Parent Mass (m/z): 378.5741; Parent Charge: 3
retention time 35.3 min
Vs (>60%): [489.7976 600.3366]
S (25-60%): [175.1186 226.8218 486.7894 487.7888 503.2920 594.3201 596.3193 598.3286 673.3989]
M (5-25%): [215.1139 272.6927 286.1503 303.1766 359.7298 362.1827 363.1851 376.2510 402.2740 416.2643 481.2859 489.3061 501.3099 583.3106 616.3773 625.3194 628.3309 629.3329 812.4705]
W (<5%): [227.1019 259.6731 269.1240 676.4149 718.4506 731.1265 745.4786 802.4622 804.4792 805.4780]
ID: [+304.2071]-RGLSIQR
Confidence in the match: very high
PTMs: a TMTpro tag on the N-terminus
Calculated mass: 1132.7001 Da
Error: +0.3 ppm
Intensity explained: 25%
Bonds covered: 6 of 6
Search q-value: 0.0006
Observed mass: 1132.700 Da
Labelled peaks: y1 at 175.12, y6 at 673.40, y4 at 503.29, b2-NH3 at 501.31, b4++ at 359.73, y3 at 416.26, y2 at 303.18, y2-NH3 at 286.15, y5 at 616.38, b4 at 718.45, b2++ at 259.67

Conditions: The sample was digested using trypsin. The peptides were measured on Orbitrap Fusion Lumos.